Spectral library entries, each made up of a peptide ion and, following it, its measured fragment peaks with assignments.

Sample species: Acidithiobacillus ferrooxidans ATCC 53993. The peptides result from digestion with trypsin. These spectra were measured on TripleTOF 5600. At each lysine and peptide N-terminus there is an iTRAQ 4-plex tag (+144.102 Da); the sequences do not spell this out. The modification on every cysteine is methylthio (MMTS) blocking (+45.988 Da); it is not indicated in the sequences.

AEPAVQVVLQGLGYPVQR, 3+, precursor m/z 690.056
{120.080, 48}
{136.076, 65} immonium Y
{232.140, 71}
{291.213, 33}
{345.190, 48} b2
{442.241, 29} b3
{459.271, 25}
{482.275, 26} y4-NH3
{499.293, 33} y4
{511.281, 46}
{513.275, 100} b4
{556.323, 54}
{584.334, 33}
{597.352, 35}
{602.321, 51}
{612.346, 80} b5
{697.404, 29}
{719.375, 54} y6
{725.408, 41}
{725.417, 43}
{740.410, 96} b6
{768.464, 30}
{802.437, 49}
{810.502, 34}
{838.490, 31}
{839.479, 53} b7
{889.490, 75} y8
{915.516, 42}
{938.546, 25} b8
{952.536, 23}
{952.539, 41}
{1011.581, 32}
{1014.595, 24}
{1017.544, 42} y9
{1021.576, 39}
{1039.566, 50}
{1039.578, 29}
{1130.631, 35} y10
{1158.645, 29}
{1569.889, 41} b14
Probability: 99%